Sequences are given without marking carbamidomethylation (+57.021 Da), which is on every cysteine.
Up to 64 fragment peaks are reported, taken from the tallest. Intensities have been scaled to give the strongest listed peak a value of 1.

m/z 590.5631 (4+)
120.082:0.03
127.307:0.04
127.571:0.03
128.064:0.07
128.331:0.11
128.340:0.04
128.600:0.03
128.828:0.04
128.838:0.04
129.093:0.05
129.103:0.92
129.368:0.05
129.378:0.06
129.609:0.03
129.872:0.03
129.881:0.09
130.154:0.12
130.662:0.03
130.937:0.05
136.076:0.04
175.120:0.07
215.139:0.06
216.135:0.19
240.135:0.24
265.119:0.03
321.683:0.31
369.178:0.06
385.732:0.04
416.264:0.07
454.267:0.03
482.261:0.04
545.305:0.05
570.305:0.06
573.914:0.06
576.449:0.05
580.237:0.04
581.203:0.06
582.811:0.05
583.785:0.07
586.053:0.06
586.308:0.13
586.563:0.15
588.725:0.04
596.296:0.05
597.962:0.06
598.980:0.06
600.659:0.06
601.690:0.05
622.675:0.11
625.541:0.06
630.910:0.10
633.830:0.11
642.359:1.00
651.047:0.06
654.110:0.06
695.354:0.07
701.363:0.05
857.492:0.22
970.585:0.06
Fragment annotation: [(175.120, "y(1)"), (416.264, "y(3)"), (545.305, "y(4)"), (642.359, "y(5)"), (321.683, "y(5) 2+"), (385.732, "y(6) 2+"), (857.492, "y(7)"), (970.585, "y(8)"), (701.363, "y(17) 3+"), (240.135, "b(2)-H2O"), (369.178, "b(3)-H2O"), (482.261, "b(4)-H2O"), (586.053, "parent-H2O 4+"), (586.308, "parent-NH3 4+"), (586.563, "parent-NH3 4+ 13C")]
Putative IDs:
* EKEIEM(+15.99)QKEDLLSKPEQIR: 90%
Formula: C100H171N27O36S; Monoisotopic mass: 2358.2101 Da; Explained intensity: 42%; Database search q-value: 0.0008; Precursor neutral mass: 2358.223 Da

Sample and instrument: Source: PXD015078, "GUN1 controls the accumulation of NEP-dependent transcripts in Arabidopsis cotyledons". This one is from Arabidopsis thaliana. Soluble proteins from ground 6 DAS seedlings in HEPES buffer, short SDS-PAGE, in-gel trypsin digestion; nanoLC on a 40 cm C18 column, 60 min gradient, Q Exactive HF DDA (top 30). Conditions of this sample: strain: Col-0; genotype: wild type; material: seedlings (cotyledons); treatment: none (no lincomycin); time: 6 days after sowing; extract: soluble protein fraction. Peptides were produced with trypsin as the protease.